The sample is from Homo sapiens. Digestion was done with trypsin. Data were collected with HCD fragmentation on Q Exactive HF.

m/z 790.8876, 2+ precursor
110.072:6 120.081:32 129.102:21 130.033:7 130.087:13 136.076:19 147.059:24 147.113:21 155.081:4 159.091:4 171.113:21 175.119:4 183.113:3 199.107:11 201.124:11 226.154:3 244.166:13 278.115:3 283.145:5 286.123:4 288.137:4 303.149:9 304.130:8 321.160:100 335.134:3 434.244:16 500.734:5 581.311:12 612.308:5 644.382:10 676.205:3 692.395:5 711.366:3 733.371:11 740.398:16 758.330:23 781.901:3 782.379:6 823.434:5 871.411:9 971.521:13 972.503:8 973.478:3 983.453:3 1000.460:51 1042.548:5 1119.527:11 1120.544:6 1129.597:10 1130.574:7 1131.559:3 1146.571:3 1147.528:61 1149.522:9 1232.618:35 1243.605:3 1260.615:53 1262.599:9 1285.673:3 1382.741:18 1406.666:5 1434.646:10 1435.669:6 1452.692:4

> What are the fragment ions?
147.113 -> y1, 321.160 -> y2, 434.244 -> y3, 581.311 -> y4, 823.434 -> y6, 612.308 -> y9(2+), 733.371 -> y11(2+), 758.330 -> b6, 871.411 -> b7, 1000.460 -> b8, 500.734 -> b8(2+), 1147.528 -> b9, 1260.615 -> b10, 1434.646 -> b11, 129.102 -> y1-H2O, 130.087 -> y1-NH3, 303.149 -> y2-H2O, 304.130 -> y2-NH3, 201.124 -> a2, 1119.527 -> a9, 1232.618 -> a10, 1406.666 -> a11, 782.379 -> p-NH3(2+), 288.137 -> int(IC(+71.04)), 120.081 -> F immonium

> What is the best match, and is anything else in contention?
DIEREDIEFIC(+71.04)K - highly likely, 90%

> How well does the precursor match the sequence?
The mass error is +3.4 ppm, as the calculated m/z is 790.8849.